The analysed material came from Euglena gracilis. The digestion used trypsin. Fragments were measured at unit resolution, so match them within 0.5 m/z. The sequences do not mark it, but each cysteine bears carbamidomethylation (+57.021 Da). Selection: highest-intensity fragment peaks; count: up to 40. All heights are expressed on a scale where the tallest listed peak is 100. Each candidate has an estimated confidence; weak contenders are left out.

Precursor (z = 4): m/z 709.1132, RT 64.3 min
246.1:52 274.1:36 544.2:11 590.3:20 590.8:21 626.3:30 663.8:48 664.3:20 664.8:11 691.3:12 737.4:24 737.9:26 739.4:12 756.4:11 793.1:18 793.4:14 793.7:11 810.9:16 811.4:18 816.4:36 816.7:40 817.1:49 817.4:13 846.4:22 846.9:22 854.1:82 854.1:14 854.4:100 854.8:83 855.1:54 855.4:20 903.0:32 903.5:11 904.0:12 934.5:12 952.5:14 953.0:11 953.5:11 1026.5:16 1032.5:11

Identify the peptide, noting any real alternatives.
SWLATSHFVLAFFFFVGHLWHAGR (prob. 99%)

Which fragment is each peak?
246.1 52 a(2)+
274.1 36 b(2)+
544.2 11 n/a
590.3 20 y(10)++
590.8 21 n/a
626.3 30 y(5)+
663.8 48 y(11)++
664.3 20 n/a
664.8 11 n/a
691.3 12 n/a
737.4 24 n/a
737.9 26 y(12)++
739.4 12 y(6)+
756.4 11 n/a
793.1 18 y(20)+++ or b(20)-H2O+++
793.4 14 n/a
793.7 11 n/a
810.9 16 n/a
811.4 18 y(13)++
816.4 36 n/a
816.7 40 y(21)+++
817.1 49 n/a
817.4 13 n/a
846.4 22 y(14)++
846.9 22 n/a
854.1 82 n/a
854.1 14 n/a
854.4 100 y(22)+++
854.8 83 n/a
855.1 54 n/a
855.4 20 n/a
903.0 32 y(15)++
903.5 11 n/a
904.0 12 n/a
934.5 12 n/a
952.5 14 y(16)++
953.0 11 n/a
953.5 11 n/a
1026.5 16 y(17)++
1032.5 11 y(9)+

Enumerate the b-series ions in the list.
b2.